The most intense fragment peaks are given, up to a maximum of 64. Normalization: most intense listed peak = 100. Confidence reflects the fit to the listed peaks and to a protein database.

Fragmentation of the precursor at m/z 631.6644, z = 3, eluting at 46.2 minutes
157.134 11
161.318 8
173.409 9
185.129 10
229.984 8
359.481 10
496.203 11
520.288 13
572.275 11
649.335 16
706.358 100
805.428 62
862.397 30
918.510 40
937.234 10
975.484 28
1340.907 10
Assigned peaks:
| m/z | ion |
|---|---|
| 520.288 | y4 |
| 649.335 | y5 +E |
| 706.358 | y6 +G |
| 805.428 | y7 +V |
| 918.510 | y8 +L |
| 185.129 | b2 +AL |
| 862.397 | b9 |
| 975.484 | b10 +I |
| 157.134 | a2 |
Match: ALAEAGYDAILVGETLMR (strong, 90%)
Formula: C83H137N21O27S
Calculated monoisotopic mass: 1891.9713 Da
Mass error: +0.0 ppm
Share of listed intensity explained: 80%
Order not shown by the fragments: A1-L2, A3-A9, T15-R18

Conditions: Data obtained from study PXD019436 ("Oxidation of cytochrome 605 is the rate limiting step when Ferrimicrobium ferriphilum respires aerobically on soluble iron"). Organism(s): Ferrimicrobium acidiphilum DSM 19497. Experimental condition: strain: DSM 19497; material: cells. The peptides come from proteins digested with trypsin. Instrument: Orbitrap Fusion; fragmentation: HCD.